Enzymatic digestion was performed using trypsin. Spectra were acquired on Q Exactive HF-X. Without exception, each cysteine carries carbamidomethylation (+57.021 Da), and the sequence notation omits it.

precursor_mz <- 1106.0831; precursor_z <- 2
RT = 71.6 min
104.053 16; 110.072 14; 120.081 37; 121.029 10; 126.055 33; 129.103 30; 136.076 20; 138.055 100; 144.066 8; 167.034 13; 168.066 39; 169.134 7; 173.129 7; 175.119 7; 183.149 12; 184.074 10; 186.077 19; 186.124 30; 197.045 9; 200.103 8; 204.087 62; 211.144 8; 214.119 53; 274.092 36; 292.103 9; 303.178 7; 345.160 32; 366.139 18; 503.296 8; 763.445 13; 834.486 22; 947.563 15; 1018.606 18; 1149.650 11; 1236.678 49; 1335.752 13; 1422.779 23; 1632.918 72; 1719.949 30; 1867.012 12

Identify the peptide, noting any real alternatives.
NVMFSPLSVSMALAFLSLGAR - very high

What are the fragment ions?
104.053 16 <M immonium>; 110.072 14 <n/a>; 120.081 37 <F immonium>; 121.029 10 <n/a>; 126.055 33 <n/a>; 129.103 30 <n/a>; 136.076 20 <n/a>; 138.055 100 <n/a>; 144.066 8 <n/a>; 167.034 13 <n/a>; 168.066 39 <n/a>; 169.134 7 <n/a>; 173.129 7 <n/a>; 175.119 7 <y1>; 183.149 12 <int. PL-CO>; 184.074 10 <n/a>; 186.077 19 <n/a>; 186.124 30 <a2>; 197.045 9 <n/a>; 200.103 8 <n/a>; 204.087 62 <n/a>; 211.144 8 <int. PL>; 214.119 53 <b2>; 274.092 36 <n/a>; 292.103 9 <n/a>; 303.178 7 <y3>; 345.160 32 <b3>; 366.139 18 <n/a>; 503.296 8 <y5>; 763.445 13 <y7>; 834.486 22 <y8>; 947.563 15 <y9>; 1018.606 18 <y10>; 1149.650 11 <y11>; 1236.678 49 <y12>; 1335.752 13 <y13>; 1422.779 23 <y14>; 1632.918 72 <y16>; 1719.949 30 <y17>; 1867.012 12 <y18>

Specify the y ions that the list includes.
y1, y3, y5, y7, y8, y9, y10, y11, y12, y13, y14, y16, y17 and y18.

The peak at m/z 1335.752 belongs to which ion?
m/z 1335.752: y13, the last 13 residues (VSMALAFLSLGAR), charge 1+.

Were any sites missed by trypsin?
No missed sites.

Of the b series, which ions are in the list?
b2 and b3.